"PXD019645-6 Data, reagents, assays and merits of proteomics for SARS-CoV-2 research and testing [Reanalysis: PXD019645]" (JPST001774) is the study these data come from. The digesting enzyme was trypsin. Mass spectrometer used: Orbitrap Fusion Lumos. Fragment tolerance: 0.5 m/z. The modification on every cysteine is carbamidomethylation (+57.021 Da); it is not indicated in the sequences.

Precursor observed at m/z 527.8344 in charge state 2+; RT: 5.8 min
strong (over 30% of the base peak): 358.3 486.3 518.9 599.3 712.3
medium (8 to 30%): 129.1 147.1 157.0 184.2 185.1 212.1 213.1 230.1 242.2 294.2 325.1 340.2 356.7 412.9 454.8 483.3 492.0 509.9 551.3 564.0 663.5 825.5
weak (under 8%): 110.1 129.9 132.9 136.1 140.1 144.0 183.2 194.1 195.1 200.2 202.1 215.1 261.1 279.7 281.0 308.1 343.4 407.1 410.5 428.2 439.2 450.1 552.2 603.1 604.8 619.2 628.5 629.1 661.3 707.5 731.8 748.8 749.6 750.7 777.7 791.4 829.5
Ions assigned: 129.1 y1-H2O, 147.1 y1, 202.1 a2, 212.1 b2-H2O, 230.1 b2, 261.1 y3, 325.1 b3-H2O, 340.2 y4-H2O, 356.7 y7²⁺, 358.3 y4, 428.2 a4, 439.2 b4-NH3, 454.8 b9²⁺ or y9-H2O²⁺, 486.3 y5, 518.9 precursor-H2O²⁺, 551.3 b5-H2O, 599.3 y6, 712.3 y7, 825.5 y8
Top hit: QTLLLKPGGK
Chance of being right: 99%
Runners-up: none found
Modified residues: none
Theoretical neutral mass: 1053.6546 Da
Precursor error: -0.4 ppm
Intensity explained: 61%
Bonds covered: 7 of 9
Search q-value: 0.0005
Observed mass: 1053.654 Da
Order not shown by the fragments: Q1-T2